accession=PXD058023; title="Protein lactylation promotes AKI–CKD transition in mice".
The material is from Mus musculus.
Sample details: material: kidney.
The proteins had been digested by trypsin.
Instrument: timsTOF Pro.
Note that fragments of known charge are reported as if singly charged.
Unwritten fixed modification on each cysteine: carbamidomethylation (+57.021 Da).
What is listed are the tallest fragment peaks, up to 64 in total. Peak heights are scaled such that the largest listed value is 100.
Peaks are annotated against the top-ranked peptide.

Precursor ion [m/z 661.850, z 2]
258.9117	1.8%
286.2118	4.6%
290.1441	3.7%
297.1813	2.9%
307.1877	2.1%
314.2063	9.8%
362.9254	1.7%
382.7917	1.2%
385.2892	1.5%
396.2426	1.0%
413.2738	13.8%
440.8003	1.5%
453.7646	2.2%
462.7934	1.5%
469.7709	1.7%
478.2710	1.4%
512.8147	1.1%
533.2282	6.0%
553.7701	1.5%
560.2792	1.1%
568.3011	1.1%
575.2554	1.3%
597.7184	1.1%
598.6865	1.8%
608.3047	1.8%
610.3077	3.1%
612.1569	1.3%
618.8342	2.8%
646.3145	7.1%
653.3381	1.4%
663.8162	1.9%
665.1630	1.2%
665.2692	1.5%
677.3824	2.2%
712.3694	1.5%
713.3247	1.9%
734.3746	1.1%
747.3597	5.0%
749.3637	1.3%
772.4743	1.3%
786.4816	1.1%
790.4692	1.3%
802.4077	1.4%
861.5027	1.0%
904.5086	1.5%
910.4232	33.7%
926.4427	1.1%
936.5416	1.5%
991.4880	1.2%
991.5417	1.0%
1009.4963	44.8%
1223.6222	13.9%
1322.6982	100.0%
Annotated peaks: 290.14 y2 | 533.23 y4 | 646.31 y5 | 747.36 y6 | 910.42 y7 | 1009.50 y8 | 1223.62 y9 | 314.21 b2 | 413.27 b3 | 677.38 b5 | 790.47 b6 | 904.51 b7 | 991.49 y8-H2O | 297.18 b2-NH3 | 396.24 b3-NH3 | 286.21 a2 | 653.34 prec-NH3²⁺ | 1322.70 prec
Best candidate: VK[hydroxyisobutyryl]VYTLNEDR, 90%
PTMs: hydroxyisobutyrylation on K2
Calculated monoisotopic mass: 1321.6878 Da
Matched intensity: 83%
Bond coverage: 8 of 9
Measured neutral mass: 1321.685 Da